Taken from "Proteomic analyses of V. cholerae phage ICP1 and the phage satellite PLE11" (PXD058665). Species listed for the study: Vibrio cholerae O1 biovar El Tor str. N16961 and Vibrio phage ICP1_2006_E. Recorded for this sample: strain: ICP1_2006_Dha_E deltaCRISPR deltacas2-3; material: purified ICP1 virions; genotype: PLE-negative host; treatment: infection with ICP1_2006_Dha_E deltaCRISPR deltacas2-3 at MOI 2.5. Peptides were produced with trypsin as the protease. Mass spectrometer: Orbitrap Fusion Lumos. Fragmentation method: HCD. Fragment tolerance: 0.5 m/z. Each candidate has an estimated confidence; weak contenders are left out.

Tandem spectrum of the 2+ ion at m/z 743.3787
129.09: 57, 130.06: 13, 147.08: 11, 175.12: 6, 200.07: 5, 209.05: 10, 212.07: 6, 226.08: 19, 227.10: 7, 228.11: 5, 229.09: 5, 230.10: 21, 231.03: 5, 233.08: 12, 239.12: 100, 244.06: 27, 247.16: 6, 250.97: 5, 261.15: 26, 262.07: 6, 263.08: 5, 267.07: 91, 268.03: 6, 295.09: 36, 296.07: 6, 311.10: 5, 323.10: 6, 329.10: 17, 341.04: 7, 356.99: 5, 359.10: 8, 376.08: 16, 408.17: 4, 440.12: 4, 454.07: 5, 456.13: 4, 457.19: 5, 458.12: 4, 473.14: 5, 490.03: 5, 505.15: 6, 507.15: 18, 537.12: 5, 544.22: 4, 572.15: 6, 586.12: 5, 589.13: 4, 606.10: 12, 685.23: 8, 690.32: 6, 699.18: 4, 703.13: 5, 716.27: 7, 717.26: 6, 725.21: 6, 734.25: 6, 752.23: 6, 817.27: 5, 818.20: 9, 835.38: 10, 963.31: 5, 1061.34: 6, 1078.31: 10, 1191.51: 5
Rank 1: FFIDKTQVMDNK (firm, 99%)
Elemental formula: C67H104N16O20S | Backbone bonds with an ion: 9 of 11 | Source protein: Uncharacterized protein ORF85 (ORF85, F1D1A7) | Location: 303-314 | Observed mass: 1484.743 Da | Residues the ladder does not order: D4-K5
Labelled peaks: 267.07 -> a2 | 129.09 -> y1-H2O | 295.09 -> b2 | 244.06 -> y2-NH3 | 261.15 -> y2 | 507.15 -> y4 | 376.08 -> y3 | 606.10 -> y5 | 147.08 -> y1 | 835.38 -> y7 | 1078.31 -> y9 | 359.10 -> y3-NH3 | 716.27 -> y6-H2O | 752.23 -> b6 | 505.15 -> b4-H2O | 1061.34 -> y9-NH3 | 1191.51 -> y10 | 817.27 -> y7-H2O | 589.13 -> y5-NH3 | 408.17 -> b3